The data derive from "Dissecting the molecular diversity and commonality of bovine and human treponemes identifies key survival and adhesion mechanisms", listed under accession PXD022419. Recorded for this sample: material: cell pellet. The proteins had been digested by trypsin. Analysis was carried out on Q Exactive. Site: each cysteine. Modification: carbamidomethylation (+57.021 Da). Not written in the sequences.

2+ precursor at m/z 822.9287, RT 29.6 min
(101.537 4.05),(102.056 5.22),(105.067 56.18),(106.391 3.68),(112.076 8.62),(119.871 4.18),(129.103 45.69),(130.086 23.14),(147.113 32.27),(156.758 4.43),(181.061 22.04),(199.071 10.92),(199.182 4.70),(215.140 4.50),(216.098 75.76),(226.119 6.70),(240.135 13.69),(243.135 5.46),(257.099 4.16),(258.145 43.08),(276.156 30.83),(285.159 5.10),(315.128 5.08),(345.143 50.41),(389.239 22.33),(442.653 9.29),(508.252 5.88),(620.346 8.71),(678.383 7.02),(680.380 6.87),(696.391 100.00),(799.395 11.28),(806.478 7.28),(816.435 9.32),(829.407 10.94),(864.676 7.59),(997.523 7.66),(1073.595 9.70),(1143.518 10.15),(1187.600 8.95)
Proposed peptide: SQELDKQNAEIIEK
Conf.: 99%
Modifications: none
Molecular formula: C69H117N19O27
Theoretical neutral mass: 1643.8366 Da
Mass error: +3.8 ppm
Matched intensity: 53%
Cleavages seen: 7 of 13
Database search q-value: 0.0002
From protein: Flagellar protein FlbB (FUT82_14760, A0A0B7GTV2)
Protein positions: 79-92
Labelled peaks:
immonium E	102.056
y_1-H2O	129.103
y_1-NH3	130.086
y_1	147.113
b_2-NH3	199.071
int(EL-CO)	215.140
b_2	216.098
int(EL)	243.135
y_2-H2O	258.145
y_2	276.156
int(NAE)	315.128
b_3	345.143
y_3	389.239
b_7	829.407
b_10	1143.518